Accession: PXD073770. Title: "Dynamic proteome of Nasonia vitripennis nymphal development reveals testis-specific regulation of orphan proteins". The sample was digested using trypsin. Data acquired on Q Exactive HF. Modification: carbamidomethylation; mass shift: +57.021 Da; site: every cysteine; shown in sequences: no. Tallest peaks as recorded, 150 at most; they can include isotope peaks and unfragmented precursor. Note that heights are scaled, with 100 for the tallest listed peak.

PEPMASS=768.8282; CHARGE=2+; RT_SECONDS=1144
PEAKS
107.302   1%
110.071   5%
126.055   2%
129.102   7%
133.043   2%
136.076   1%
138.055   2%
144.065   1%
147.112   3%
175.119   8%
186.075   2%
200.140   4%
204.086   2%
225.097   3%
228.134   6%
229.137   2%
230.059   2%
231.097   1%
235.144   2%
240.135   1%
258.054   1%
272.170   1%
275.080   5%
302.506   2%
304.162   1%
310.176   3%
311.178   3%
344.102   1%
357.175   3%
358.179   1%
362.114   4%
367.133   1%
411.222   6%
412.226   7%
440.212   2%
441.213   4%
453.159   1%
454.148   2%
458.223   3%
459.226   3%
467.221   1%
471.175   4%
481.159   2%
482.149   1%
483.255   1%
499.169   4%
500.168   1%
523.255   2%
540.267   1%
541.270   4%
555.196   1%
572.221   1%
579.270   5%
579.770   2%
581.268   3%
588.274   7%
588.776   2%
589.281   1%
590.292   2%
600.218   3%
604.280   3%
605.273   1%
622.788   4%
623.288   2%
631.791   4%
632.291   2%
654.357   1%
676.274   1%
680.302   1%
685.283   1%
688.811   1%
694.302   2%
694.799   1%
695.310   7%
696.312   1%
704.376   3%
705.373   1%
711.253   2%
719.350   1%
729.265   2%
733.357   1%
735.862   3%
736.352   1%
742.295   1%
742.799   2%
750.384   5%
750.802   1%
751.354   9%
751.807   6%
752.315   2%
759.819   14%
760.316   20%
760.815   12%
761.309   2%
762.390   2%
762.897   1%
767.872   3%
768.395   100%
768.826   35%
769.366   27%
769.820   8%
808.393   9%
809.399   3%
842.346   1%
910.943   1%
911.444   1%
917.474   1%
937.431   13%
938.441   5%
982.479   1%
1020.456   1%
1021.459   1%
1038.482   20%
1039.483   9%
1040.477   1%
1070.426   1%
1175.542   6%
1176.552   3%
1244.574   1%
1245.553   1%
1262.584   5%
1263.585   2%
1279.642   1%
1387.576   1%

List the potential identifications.
CNSHTELNNYER - 99%

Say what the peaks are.
p 2+	768.83
y_8	1038.48
p-NH3 2+	760.32
p-H2O 2+	759.82
y_7	937.43
p-NH3 2+ 13C	760.82
y_6	808.39
y_8 13C	1039.48
y_1	175.12
y_5	695.31
y_9 2+	588.27
internal LN	228.13
y_9	1175.54
y_7 13C	938.44
y_10	1262.58
imm H	110.07
y_9-H2O 2+	579.27
b_2	275.08
b_4	499.17
y_10-H2O 2+	622.79
y_10 2+	631.79
a_4	471.18
internal LN-CO	200.14
b_3	362.11
y_6 13C	809.40
b_5	600.22
y_9 13C	1176.55
internal SH	225.10
internal TELN	458.22
y_4	581.27
internal ELN	357.18
y_9 2+ 13C	588.78
b_4-H2O	481.16
y_9-H2O 2+ 13C	579.77
b_6	729.27
y_10-H2O 2+ 13C	623.29
y_10 13C	1263.59
a_1	133.04
internal LN 13C	229.14
y_10 2+ 13C	632.29
b_6-H2O	711.25
y_5 13C	696.31
internal ELN 13C	358.18
y_11 2+	688.81
b_2-NH3	258.05
imm Y	136.08
y_3	467.22
b_7	842.35
b_3-H2O	344.10
y_2	304.16
y_8-NH3	1021.46
b_4 13C	500.17
y_10-H2O	1244.57
y_9 2+ 13C2	589.28
y_10-NH3	1245.55
b_4-NH3	482.15
a_5	572.22
y_11-NH3 2+	680.30
b_9	1070.43
internal TE	231.10

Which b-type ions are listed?
b2, b3, b4, b5, b6, b7 and b9.

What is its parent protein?
Chaoptin (A0A7M7GB86), residues 1217 to 1228 (shared; other genes: 3).

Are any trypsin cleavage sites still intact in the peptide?
There are none.